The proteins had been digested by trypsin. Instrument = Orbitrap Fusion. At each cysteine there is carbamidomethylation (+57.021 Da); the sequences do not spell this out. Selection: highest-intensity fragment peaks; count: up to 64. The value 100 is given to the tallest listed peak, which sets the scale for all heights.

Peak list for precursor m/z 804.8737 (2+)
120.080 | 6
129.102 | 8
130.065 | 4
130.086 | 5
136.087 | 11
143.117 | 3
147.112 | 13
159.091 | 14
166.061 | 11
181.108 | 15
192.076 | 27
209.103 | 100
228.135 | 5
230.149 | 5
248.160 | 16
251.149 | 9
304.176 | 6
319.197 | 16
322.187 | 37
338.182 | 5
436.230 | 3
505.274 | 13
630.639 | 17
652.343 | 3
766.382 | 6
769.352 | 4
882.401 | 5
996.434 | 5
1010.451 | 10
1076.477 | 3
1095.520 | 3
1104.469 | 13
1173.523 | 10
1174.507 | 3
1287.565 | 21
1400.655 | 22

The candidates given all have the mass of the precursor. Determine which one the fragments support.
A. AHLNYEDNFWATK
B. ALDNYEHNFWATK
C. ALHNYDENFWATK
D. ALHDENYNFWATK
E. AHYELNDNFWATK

A. Matches (b and y ions) = 15 for A, 8 for B, 13 for C, 10 for D and 10 for E.

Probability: 99%
Annotation: Imm-F = 120.080, y1-H2O = 129.102, y1-NH3 = 130.086, y1 = 147.112, Imm-W = 159.091, a2 = 181.108, b2 = 209.103, LN internal = 228.135, y2-H2O = 230.149, y2 = 248.160, HL internal = 251.149, b3-H2O = 304.176, y3 = 319.197, b3 = 322.187, b4 = 436.230, y4 = 505.274, y5 = 652.343, y6 = 766.382, y12++ = 769.352, y8 = 1010.451, a9 = 1076.477, b9 = 1104.469, y9 = 1173.523, y10 = 1287.565, y11 = 1400.655